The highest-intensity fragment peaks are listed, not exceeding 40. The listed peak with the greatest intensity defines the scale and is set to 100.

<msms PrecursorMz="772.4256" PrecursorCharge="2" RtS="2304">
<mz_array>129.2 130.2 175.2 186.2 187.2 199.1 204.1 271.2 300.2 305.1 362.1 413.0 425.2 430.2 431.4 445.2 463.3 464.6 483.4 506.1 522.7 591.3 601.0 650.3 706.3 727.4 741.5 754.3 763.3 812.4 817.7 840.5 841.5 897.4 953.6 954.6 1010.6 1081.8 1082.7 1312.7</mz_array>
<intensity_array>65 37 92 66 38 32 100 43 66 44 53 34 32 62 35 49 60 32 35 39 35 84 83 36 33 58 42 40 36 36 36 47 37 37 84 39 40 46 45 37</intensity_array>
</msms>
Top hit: AGERDVVLLGATGTGK
Confidence: 99%
Mods: none
Formula: C65H114N20O23
Mass error: +0.0 ppm
Matched intensity: 40%
Bonds covered: 9 of 15
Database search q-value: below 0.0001
Protein: UvrABC system protein B (uvrB, A0QYX0)
Protein positions: 70-85
Organism: Mycolicibacterium smegmatis
Order not fixed by the main ion series: A1-G2, E3-V7, G15-K16
Matched peaks:
  204.1 y2
  591.3 y7
  953.6 b9
  186.2 y2-H2O
  129.2 b2
  463.3 y5
  727.4 b7
  362.1 y4
  840.5 b8
  305.1 y3
  1010.6 b10
  954.6 b9 isotope
  763.3 precursor-H2O^2

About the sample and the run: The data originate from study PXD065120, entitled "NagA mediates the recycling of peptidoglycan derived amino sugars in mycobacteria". The sample was obtained from Mycolicibacterium smegmatis. Sample conditions: material: whole cells; medium: Middlebrook 7H9; time: mid-exponential phase (OD600 0.8); genotype: wild type. Peptides were generated by digestion with trypsin. Source instrument: Orbitrap Fusion. The fragment scans are low resolution (about ±0.5 m/z).